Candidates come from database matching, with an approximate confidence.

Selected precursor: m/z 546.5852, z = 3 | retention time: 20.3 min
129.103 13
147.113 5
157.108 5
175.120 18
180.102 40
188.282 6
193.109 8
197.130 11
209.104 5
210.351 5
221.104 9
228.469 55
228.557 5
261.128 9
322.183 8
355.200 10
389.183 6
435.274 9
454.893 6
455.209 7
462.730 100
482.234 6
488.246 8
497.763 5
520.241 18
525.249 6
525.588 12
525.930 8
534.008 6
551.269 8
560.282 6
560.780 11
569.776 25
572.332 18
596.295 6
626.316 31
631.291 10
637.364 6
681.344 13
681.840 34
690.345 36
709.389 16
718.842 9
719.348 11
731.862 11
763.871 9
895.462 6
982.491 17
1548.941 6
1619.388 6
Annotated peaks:
  175.120 y1
  322.183 y2
  435.274 y3
  572.332 y4
  709.389 y5
  355.200 y5^2
  895.462 y7
  982.491 y8
  560.282 y9^2
  157.108 y1-H2O
  551.269 y9-H2O^2
  221.104 b2-CH4SO
  455.209 b4-CH4SO
Suggested sequence: HM[Oxidation]YAHSGEHHLFR
Reliability: very high
PTMs: oxidation on M2; Chemical formula: C72H100N24O19S; Backbone bonds with an ion: 8 of 12; From protein: Zinc finger protein 319 (ZNF319, Q9P2F9); Organism: Homo sapiens; Measured neutral mass: 1636.734 Da

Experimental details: Species sampled: Homo sapiens. Conditions of this sample: strain: HEK-293T; material: nuclear extract; extract: mNeonGreen-Trap immunoprecipitation. Digestion: trypsin. Fragmentation by HCD; spectra measured on Orbitrap Exploris 480.